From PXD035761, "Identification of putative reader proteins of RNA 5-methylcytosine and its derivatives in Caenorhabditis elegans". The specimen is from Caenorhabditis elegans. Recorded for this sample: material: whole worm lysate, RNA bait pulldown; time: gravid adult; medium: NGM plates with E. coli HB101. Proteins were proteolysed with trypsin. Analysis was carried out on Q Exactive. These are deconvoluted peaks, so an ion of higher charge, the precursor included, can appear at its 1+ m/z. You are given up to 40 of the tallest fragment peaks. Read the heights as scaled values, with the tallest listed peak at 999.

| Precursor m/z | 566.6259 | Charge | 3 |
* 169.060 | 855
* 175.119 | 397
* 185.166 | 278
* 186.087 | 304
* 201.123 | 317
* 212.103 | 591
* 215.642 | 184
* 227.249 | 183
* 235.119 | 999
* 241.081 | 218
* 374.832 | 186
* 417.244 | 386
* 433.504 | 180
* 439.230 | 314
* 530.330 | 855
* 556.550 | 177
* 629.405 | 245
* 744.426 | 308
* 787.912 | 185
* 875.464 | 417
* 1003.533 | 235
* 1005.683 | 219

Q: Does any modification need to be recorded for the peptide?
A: No reportable modification.

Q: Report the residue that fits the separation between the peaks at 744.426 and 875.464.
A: That is a gap of 131.038, so it matches methionine (M) (residue mass 131.040).

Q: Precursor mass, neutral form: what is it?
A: 1696.856 Da. Working: subtract the proton mass 1.00728 from the m/z, then multiply by 3.

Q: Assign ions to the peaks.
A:
169.060	b2-NH3
175.119	y1
186.087	b2
212.103	internal PN
417.244	y3
439.230	internal PNLN
530.330	y4
629.405	y5
744.426	y6
875.464	y7
1003.533	y8

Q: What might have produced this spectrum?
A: GQPNLNAQMDVLLER
Probability: 99%
Other contenders: none in contention

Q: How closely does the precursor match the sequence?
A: The computed m/z is 566.6262; the error is therefore -0.5 ppm.

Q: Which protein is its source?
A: rRNA-processing protein FYV7 (CELE_F10E9.11, Q95QL6), residues 84 to 98.